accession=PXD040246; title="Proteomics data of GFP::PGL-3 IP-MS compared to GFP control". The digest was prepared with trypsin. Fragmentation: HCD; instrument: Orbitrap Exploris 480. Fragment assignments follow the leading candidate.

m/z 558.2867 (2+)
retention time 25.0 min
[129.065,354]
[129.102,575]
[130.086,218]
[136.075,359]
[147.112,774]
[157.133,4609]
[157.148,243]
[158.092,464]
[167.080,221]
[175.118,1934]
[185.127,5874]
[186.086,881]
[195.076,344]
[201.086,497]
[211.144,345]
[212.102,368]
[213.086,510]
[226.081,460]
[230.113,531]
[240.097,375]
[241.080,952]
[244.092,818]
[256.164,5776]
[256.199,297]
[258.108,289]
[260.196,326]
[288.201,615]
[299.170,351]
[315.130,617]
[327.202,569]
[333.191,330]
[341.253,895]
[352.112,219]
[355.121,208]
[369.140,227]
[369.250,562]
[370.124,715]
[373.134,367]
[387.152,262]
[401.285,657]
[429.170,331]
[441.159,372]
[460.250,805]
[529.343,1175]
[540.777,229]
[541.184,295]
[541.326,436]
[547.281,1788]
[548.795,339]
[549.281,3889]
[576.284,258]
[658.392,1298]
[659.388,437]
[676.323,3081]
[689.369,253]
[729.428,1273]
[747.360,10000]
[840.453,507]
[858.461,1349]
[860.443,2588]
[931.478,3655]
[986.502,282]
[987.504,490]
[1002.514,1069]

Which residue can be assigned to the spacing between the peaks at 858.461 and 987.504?
The spacing of 129.043 matches glutamate (E), whose residue mass is 129.043.

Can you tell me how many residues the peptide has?
9 residues.

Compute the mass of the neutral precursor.
1114.559 Da, calculated as (m/z − 1.00728) × 2.

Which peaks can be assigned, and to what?
y_1-NH3 at 158.09, y_1 at 175.12, a_2 at 230.11, b_2-H2O at 240.10, b_2-NH3 at 241.08, b_2 at 258.11, y_2 at 288.20, b_3-H2O at 369.14, b_3-NH3 at 370.12, b_3 at 387.15, y_3 at 401.29, b_4-NH3 at 441.16, y_4 at 529.34, p-H2O++ at 549.28, y_5 at 658.39, y_6 at 729.43, y_7-H2O at 840.45, y_7 at 858.46, y_8 at 987.50

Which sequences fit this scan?
1. QEEAEQLIR [secure, 99%]

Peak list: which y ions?
y1, y2, y3, y4, y5, y6, y7 and y8.